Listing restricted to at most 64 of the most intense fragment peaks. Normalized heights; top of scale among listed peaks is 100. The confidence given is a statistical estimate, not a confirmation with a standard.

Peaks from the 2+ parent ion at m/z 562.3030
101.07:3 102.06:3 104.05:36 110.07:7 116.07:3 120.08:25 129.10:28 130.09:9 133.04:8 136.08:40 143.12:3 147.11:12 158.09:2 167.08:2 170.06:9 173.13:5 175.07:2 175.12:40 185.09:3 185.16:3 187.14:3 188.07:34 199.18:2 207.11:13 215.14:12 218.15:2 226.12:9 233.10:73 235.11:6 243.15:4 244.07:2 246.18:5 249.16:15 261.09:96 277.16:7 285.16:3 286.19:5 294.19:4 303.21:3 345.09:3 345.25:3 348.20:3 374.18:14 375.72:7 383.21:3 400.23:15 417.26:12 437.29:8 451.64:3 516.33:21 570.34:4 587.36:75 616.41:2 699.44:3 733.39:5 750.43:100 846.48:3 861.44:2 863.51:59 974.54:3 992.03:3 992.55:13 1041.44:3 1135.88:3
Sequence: MELYAVNKR
Probability: 0.99
Close rivals: -
Modifications: none; Chemical formula: C49H82N14O14S; Error: +5.2 ppm; Matched intensity: 74%; Backbone bonds with an ion: 8 of 8; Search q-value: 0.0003; Measured neutral mass: 1122.591 Da
Annotation:
750.43: y6
261.09: b2
587.36: y5
233.10: a2
863.51: y7
175.12: y1
136.08: imm. Y
104.05: imm. M
516.33: y4
249.16: int LY-CO
400.23: y3-NH3
374.18: b3
207.11: int YA-CO
992.55: y8
417.26: y3
277.16: int LY
375.72: y6++
235.11: int YA
286.19: y2-NH3
733.39: y6-NH3
243.15: int NK
294.19: y5++
570.34: y5-NH3
303.21: y2
348.20: int LYA
102.06: imm. E
974.54: y8-H2O
158.09: y1-NH3

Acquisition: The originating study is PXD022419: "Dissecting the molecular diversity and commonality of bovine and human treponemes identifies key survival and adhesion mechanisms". Sample conditions: organism: Treponema sp. T19; material: cell pellet. Proteins were proteolysed with trypsin. MS instrument: Q Exactive.